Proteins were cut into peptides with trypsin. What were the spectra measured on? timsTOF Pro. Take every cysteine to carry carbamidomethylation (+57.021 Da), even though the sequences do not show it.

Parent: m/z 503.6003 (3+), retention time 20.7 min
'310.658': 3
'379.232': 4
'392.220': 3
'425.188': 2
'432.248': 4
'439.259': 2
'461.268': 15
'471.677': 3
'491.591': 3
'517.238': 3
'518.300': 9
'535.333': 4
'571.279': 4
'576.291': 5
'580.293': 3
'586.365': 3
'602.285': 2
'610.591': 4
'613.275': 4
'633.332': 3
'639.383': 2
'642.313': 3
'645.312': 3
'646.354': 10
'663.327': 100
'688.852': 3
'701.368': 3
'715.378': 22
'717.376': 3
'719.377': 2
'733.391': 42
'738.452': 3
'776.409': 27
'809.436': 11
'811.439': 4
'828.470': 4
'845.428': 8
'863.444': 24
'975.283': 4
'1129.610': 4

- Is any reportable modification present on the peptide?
  No modifications to list.

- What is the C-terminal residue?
  Lysine, i.e. K.

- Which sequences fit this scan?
  #1 APHVLQSLSDQVSK (0.99)

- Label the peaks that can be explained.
  * 461.268 = y4
* 518.300 = b5
* 576.291 = y5
* 580.293 = b11-NH3++
* 645.312 = y6-H2O
* 646.354 = b6
* 663.327 = y6
* 715.378 = b7-H2O
* 719.377 = y13++
* 733.391 = b7
* 776.409 = y7
* 828.470 = b8-H2O
* 845.428 = y8-H2O
* 863.444 = y8

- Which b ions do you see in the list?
  b5, b6 and b7.

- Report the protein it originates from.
  EDC4-like protein pdc1 beta-propeller domain-containing protein (PDIGIT_LOCUS6962, A0A9W4UDB8), residues 1179 to 1192.

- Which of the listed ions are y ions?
  y4, y5, y6, y7, y8 and y13.

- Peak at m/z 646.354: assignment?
  The ion b6 gives the peak at m/z 646.354; it corresponds to the first 6 residues (APHVLQ), charge 1+.